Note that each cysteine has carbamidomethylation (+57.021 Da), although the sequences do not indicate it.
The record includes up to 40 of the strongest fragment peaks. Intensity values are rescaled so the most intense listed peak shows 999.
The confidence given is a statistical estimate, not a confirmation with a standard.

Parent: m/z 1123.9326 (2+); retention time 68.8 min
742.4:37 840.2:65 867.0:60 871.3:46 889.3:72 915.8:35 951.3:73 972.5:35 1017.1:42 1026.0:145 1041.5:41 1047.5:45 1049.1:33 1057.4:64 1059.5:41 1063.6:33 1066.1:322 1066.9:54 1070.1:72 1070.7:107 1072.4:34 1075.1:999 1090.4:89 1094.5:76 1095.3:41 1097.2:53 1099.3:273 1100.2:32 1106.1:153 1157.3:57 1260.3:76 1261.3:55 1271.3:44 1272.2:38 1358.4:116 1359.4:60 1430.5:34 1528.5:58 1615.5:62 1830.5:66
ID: GDMISQSGLSNSTES(+79.97)LDS(+79.97)MK (very likely, 95%)
Modifications: phosphorylation on S15 and phosphorylation on S18
Elemental formula: C82H141N23O42P2S2
Precursor error: -0.7 ppm
Taxon: Mus musculus
Ion assignments:
y6 840.2
y9 1157.3
y10 1271.3
y11 1358.4
y13 1528.5
y14 1615.5
y16 1830.5
y16 2+ 915.8
b9 889.3
b11 1090.4
y6-H3PO4 742.4
y7-H2O 951.3
y9-H3PO4 1059.5
y11-H3PO4 1260.3
y13-H3PO4 1430.5
y16-H3PO4 2+ 867.0
b11-H2O 1072.4
p-H3PO4 2+ 1075.1
y11-H3PO4 iso1 1261.3
y10 iso1 1272.2
y11 iso1 1359.4

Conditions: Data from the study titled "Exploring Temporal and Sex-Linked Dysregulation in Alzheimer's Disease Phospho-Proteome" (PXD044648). Organism of origin: Mus musculus. Sample conditions: material: hippocampus; time: 9 months of age; extract: TiO2-enriched phosphopeptides. The peptides come from proteins digested with trypsin. Peptides were fragmented with CID and the spectra were recorded on LTQ Orbitrap Elite. MS2 resolution: low (0.5 m/z tolerance).